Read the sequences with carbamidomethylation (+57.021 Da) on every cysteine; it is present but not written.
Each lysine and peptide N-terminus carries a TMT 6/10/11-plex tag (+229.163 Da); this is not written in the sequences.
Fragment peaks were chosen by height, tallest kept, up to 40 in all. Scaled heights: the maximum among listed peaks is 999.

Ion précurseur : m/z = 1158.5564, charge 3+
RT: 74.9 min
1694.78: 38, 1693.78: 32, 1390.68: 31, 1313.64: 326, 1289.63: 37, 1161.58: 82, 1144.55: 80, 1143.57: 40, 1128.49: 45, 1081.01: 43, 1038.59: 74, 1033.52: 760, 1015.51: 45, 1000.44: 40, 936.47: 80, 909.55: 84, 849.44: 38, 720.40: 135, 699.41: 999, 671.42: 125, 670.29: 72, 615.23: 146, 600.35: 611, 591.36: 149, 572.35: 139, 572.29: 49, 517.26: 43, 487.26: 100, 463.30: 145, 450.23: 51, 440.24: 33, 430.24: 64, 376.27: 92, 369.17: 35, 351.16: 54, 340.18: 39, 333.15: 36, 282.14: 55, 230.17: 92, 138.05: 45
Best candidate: AEGLVPLECDPPSSVSDTTQQPSEEQSK [99%]
Mods: only the fixed ones | Backbone bonds with an ion: 18 of 27 | Taxon: Mus musculus | Measured neutral mass: 3472.647 Da
Peak labels:
230.17,tag ion
282.14,int(PPS)
340.18,int(PLE)
369.17,int(PPSS)
376.27,y1
430.24,b2
463.30,y2
487.26,b3
517.26,y7++
572.29,y8-H2O++
572.35,a4
591.36,y3
600.35,b4
615.23,int(PLECD)
671.42,a5
699.41,b5
720.40,y4
849.44,y5
909.55,b7
936.47,y6
1015.51,y7-H2O
1033.52,y7
1038.59,b8
1081.01,y18++
1143.57,y8-H2O
1144.55,y8-NH3
1161.58,y8
1289.63,y9
1313.64,b10
1390.68,y10
1693.78,y13
1694.78,y13 13C

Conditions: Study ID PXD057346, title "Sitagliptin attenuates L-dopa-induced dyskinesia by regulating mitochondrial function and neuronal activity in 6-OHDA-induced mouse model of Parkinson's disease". The sample was taken from Mus musculus. Sample details: run type: fraction series; material: striatum; mixed conditions: vehicle + L-dopa and sitagliptin + L-dopa; fraction: fraction 01. Digestion protease: trypsin. Instrument used: Orbitrap Exploris 240. Fragmentation used: HCD.